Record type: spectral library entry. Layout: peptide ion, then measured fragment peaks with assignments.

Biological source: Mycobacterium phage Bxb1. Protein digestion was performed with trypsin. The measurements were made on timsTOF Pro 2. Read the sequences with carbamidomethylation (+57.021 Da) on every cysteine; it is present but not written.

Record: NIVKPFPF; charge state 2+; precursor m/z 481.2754
m/z:859.491 rel:3
m/z:857.484 rel:28
m/z:847.505 rel:8 ion:y7
m/z:764.271 rel:3
m/z:744.412 rel:12
m/z:742.419 rel:6
m/z:734.421 rel:100 ion:y6
m/z:717.426 rel:3
m/z:716.352 rel:4
m/z:699.412 rel:27 ion:b6
m/z:684.395 rel:5
m/z:682.392 rel:19 ion:b6-NH3
m/z:671.425 rel:8
m/z:665.365 rel:3
m/z:655.395 rel:4
m/z:653.415 rel:4
m/z:640.376 rel:7
m/z:636.350 rel:23
m/z:635.355 rel:45 ion:y5
m/z:623.349 rel:8
m/z:617.341 rel:11
m/z:613.361 rel:3
m/z:597.362 rel:4
m/z:569.340 rel:9
m/z:567.367 rel:5
m/z:564.784 rel:5
m/z:552.272 rel:4
m/z:541.341 rel:3
m/z:539.884 rel:4
m/z:539.294 rel:5
m/z:525.925 rel:6
m/z:507.255 rel:55 ion:y4
m/z:498.264 rel:6
m/z:485.968 rel:3
m/z:484.288 rel:7
m/z:472.287 rel:18 ion:internal VKPF
m/z:467.267 rel:9
m/z:453.176 rel:4
m/z:444.291 rel:7
m/z:438.273 rel:7 ion:b4-NH3
m/z:435.706 rel:5
m/z:429.254 rel:4
m/z:420.298 rel:4
m/z:420.202 rel:5
m/z:406.741 rel:6
m/z:405.008 rel:4
m/z:403.236 rel:7
m/z:401.216 rel:19
m/z:381.100 rel:3
m/z:380.234 rel:3
m/z:373.222 rel:14 ion:internal KPF
m/z:373.003 rel:4
m/z:372.649 rel:4
m/z:331.182 rel:4
m/z:328.615 rel:4
m/z:328.201 rel:4
m/z:327.202 rel:8 ion:b3
m/z:323.117 rel:4
m/z:320.640 rel:7
m/z:292.148 rel:6
m/z:279.695 rel:3
m/z:263.136 rel:13 ion:y2
m/z:228.165 rel:5
m/z:228.132 rel:10 ion:b2
Est. probability: 0.98

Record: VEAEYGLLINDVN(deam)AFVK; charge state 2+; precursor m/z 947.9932
m/z:1466.781 rel:13 ion:y13
m/z:1414.757 rel:7
m/z:1303.721 rel:28 ion:y12
m/z:1246.699 rel:15 ion:y11
m/z:1175.254 rel:11
m/z:1133.610 rel:45 ion:y10
m/z:1071.578 rel:10
m/z:1048.014 rel:7
m/z:1035.525 rel:12
m/z:1020.530 rel:74 ion:y9
m/z:1004.497 rel:9
m/z:988.526 rel:35 ion:b9
m/z:984.478 rel:8
m/z:939.482 rel:23 ion:precursor-NH3++
m/z:939.016 rel:18
m/z:924.434 rel:7
m/z:907.444 rel:100 ion:y8
m/z:891.919 rel:13
m/z:889.461 rel:9
m/z:875.446 rel:67 ion:b8
m/z:849.433 rel:12
m/z:847.457 rel:10
m/z:841.471 rel:7
m/z:833.933 rel:21 ion:y15++
m/z:829.479 rel:15
m/z:825.423 rel:13 ion:y15-NH3++
m/z:800.861 rel:9
m/z:798.424 rel:7 ion:y14++
m/z:793.404 rel:24 ion:y7
m/z:780.882 rel:8
m/z:777.380 rel:19
m/z:770.446 rel:26
m/z:762.363 rel:96 ion:b7
m/z:756.455 rel:7
m/z:745.355 rel:8
m/z:734.366 rel:18 ion:a7
m/z:733.892 rel:12 ion:y13++
m/z:717.335 rel:12
m/z:712.387 rel:14
m/z:705.337 rel:12
m/z:686.409 rel:7
m/z:678.375 rel:18 ion:y6
m/z:663.300 rel:11
m/z:659.406 rel:10
m/z:654.382 rel:9
m/z:649.280 rel:37 ion:b6
m/z:606.327 rel:8
m/z:592.260 rel:25 ion:b5
m/z:579.310 rel:73 ion:y5
m/z:574.346 rel:7
m/z:565.264 rel:25
m/z:564.264 rel:22 ion:a5
m/z:521.225 rel:7
m/z:493.190 rel:19 ion:internal EAEY
m/z:482.221 rel:9
m/z:465.288 rel:9
m/z:463.213 rel:18 ion:internal EYGL
m/z:429.197 rel:52 ion:b4
m/z:402.205 rel:8
m/z:393.247 rel:24 ion:y3
m/z:392.197 rel:8
m/z:334.175 rel:7 ion:internal YGL
m/z:300.153 rel:15 ion:b3
m/z:243.130 rel:8
Est. probability: 0.95